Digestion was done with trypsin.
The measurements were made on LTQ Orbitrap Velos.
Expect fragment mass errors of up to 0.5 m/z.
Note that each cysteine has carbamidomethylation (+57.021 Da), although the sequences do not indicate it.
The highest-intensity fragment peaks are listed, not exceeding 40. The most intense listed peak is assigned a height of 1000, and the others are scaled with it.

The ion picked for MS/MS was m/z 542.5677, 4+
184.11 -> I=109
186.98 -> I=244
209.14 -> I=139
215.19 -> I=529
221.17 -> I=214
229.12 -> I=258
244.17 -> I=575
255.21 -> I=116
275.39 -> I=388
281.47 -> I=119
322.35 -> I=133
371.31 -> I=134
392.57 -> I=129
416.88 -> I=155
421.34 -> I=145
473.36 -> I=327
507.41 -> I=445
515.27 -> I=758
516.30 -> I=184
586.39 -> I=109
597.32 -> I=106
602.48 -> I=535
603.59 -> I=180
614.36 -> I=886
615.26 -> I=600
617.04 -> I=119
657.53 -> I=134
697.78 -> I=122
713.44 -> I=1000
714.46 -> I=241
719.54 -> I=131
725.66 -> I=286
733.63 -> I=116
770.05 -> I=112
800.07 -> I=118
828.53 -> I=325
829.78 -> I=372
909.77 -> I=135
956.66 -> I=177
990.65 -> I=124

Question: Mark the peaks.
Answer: 713.44 is b6, 614.36 is b5, 515.27 is b4, 602.48 is y5, 507.41 is y9++, 275.39 is y2, 473.36 is y4, 828.53 is y7 or b7, 714.46 is b6 M+1, 516.30 is b4 M+1, 603.59 is y5 M+1, 956.66 is y8, 209.14 is a2, 586.39 is a5

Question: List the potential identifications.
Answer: HVDYVVDQVVGKLIEVVKK
Confidence: near certain
Close rivals: none in contention

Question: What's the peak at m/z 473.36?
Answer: The identity of the m/z 473.36 peak is y4: the last 4 residues (VVKK), charge 1+.

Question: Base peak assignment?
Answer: Peak m/z 713.44 -> b6: the first 6 residues (HVDYVV), charge 1+.